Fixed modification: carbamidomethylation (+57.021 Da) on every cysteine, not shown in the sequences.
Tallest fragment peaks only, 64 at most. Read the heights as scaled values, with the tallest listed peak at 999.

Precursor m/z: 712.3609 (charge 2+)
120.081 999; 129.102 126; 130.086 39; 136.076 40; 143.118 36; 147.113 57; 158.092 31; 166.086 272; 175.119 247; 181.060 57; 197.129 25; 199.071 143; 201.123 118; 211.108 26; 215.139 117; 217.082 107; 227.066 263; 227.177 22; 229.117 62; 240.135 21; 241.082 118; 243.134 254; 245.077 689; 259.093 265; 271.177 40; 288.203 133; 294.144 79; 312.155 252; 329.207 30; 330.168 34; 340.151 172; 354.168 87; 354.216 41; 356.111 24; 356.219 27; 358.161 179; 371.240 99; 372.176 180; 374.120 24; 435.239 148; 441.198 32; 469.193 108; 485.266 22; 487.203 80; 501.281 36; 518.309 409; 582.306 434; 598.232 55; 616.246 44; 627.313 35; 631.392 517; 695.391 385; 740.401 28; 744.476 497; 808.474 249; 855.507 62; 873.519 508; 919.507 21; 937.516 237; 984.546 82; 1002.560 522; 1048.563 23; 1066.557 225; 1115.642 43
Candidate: EDIEELLFM[+15.9949]LR (very high, 99%)
Mods: oxidation on M9 | Molecular formula: C63H102N14O21S | Precursor error: +0.5 ppm | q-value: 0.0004
Labelled peaks: 120.08 [Imm-F]; 158.09 [y1-NH3]; 175.12 [y1]; 201.12 [int(DI-CO)]; 215.14 [int(IE-CO)]; 217.08 [a2]; 227.07 [b2-H2O]; 227.18 [int(LL)]; 229.12 [int(DI)]; 241.08 [int(EE-H2O)]; 243.13 [int(IE)]; 245.08 [b2]; 259.09 [int(EE)]; 271.18 [y2-NH3]; 288.20 [y2]; 330.17 [a3]; 340.15 [b3-H2O]; 354.17 [int(IEE-H2O)]; 356.22 [int(ELL)]; 358.16 [b3]; 371.24 [y3-CH4SO]; 372.18 [int(IEE)]; 435.24 [y3]; 469.19 [b4-H2O]; 487.20 [b4]; 518.31 [y4-CH4SO]; 582.31 [y4]; 598.23 [b5-H2O]; 616.25 [b5]; 631.39 [y5-CH4SO]; 695.39 [y5]; 744.48 [y6-CH4SO]; 808.47 [y6]; 873.52 [y7-CH4SO]; 919.51 [y7-H2O]; 937.52 [y7]; 1002.56 [y8-CH4SO]; 1066.56 [y8]; 1115.64 [y9-CH4SO]

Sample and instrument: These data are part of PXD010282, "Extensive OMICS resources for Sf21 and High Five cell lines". Organisms in this study: Spodoptera frugiperda and Trichoplusia ni. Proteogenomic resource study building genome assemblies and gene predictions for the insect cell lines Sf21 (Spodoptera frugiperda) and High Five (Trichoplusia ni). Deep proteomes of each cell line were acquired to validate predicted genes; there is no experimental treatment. Sample details: strain: Sf21; material: cells; extract: tryptic peptides, high pH reversed-phase prefractionated; method: MaxQuant Andromeda peak list, HCD FTMS. The peptides result from digestion with trypsin. The software merged each recognised isotope cluster into one peak at charge 1.